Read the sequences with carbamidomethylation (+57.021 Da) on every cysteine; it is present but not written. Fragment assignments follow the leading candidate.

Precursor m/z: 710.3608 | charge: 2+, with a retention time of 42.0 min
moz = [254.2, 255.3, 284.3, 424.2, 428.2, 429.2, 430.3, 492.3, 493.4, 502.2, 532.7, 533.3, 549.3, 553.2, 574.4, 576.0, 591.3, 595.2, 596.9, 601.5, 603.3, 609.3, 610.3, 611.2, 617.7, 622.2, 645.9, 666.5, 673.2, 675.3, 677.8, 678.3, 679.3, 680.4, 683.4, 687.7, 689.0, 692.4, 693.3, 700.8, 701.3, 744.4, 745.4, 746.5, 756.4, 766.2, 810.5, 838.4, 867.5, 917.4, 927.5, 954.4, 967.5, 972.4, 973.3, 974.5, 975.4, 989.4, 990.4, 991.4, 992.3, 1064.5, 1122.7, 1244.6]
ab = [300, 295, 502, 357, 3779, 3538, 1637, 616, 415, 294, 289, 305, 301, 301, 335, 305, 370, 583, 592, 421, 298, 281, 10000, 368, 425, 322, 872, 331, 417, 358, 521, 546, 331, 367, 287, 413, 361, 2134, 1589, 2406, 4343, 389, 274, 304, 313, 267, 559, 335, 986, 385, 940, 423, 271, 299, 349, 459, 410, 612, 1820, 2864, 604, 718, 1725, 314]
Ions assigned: 284.3 = y2 +HK; 810.5 = y7; 867.5 = y8 +G; 1122.7 = y11 +PAS; 645.9 = y13++ +AP; 610.3 = b7; 990.4 = b11-NH3; 701.3 = parent-H2O++; 611.2 = b7 iso1
Proposed peptide: (ac)-SAPPASGGVQIEHK, 0.99
Formula: C61H98N18O21
Calculated mass: 1418.7154 Da
Matched intensity: 36%
Cleavages seen: 5 of 13
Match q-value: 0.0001
From protein: AP complex subunit beta (AB1Y20_021849, A0AB34JNJ4)
Species: Prymnesium parvum
Measured neutral mass: 1418.707 Da
Residues the ladder does not order: A2-P3, P4-S6, G8-E12, H13-K14

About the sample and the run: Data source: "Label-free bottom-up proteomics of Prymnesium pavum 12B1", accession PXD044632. The specimen is from Prymnesium parvum. Sample details: strain: 12B1; material: lyophilized cell pellet; extract: tryptic peptides (urea/SDS lysate). Proteins were cut into peptides with trypsin. The spectra come from Orbitrap Fusion, and fragmentation was by CID. The fragment scans are low resolution (about ±0.5 m/z).